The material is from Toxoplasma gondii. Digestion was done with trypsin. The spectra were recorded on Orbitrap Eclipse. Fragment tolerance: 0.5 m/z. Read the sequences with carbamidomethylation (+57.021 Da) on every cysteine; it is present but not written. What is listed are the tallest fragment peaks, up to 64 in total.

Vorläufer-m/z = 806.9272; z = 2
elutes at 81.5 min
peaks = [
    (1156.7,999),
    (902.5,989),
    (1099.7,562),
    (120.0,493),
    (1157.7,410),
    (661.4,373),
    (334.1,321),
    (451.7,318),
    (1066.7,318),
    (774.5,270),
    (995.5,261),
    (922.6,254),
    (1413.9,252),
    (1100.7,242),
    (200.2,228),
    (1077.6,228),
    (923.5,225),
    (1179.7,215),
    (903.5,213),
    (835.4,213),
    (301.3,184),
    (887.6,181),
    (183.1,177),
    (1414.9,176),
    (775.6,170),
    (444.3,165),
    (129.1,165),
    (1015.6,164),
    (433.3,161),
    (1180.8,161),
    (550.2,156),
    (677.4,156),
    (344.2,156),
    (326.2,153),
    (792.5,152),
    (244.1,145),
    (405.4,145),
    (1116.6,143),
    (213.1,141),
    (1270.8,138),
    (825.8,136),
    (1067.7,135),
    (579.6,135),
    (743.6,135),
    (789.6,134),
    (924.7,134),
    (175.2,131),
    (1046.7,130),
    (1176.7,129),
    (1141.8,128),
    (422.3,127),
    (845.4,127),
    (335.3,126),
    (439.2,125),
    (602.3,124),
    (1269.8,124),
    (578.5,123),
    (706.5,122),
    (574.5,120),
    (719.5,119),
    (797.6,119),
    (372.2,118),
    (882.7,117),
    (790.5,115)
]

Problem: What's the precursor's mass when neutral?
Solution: 1611.840 Da, calculated as (m/z − 1.00728) × 2.

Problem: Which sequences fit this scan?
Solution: AQGSLGPDLLSGGVWR 0.99

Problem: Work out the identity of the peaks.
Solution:
m/z 175.2: y1
m/z 183.1: b2-NH3
m/z 200.2: b2
m/z 326.2: b4-H2O
m/z 344.2: b4
m/z 444.3: y8^2
m/z 574.5: y5
m/z 661.4: y6
m/z 774.5: y7
m/z 775.6: y7 isotope
m/z 887.6: y8
m/z 1099.7: y10
m/z 1100.7: y10 isotope
m/z 1156.7: y11
m/z 1157.7: y11 isotope
m/z 1269.8: y12
m/z 1413.9: y14
m/z 1414.9: y14 isotope

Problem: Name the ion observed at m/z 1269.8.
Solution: The peak at m/z 1269.8 belongs to y12, i.e. the last 12 residues (LGPDLLSGGVWR), charge 1+.

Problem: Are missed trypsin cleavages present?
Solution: No missed cleavages.

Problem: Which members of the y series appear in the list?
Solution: y1, y5, y6, y7, y8, y10, y11, y12 and y14.